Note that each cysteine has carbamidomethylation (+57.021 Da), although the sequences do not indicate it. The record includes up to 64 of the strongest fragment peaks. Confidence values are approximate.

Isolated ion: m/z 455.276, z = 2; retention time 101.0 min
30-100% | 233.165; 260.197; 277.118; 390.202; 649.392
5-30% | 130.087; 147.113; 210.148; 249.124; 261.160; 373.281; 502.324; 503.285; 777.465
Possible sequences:
1. FLFELLK | almost certain, 99%
Modifications: none; Calculated mass: 908.5371 Da; Share of listed intensity explained: 96%; Bonds covered: 5 of 6; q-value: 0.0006; Observed mass: 908.537 Da
Annotated peaks: 233.165 [a2+], 277.118 [int(FE)], 390.202 [int(LFE)], 649.392 [y5+], 260.197 [y2+], 147.113 [y1+], 373.281 [y3+], 261.160 [b2+], 130.087 [y1-NH3+], 249.124 [int(FE-CO)], 502.324 [y4+], 503.285 [int(LFEL)]

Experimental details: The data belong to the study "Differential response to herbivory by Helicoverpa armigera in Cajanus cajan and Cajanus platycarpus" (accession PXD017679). The sample material stems from Cajanus cajan. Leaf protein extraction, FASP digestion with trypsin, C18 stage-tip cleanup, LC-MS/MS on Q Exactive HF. Conditions of this sample: material: leaf. Protein cleavage by trypsin. MS instrument: Q Exactive HF.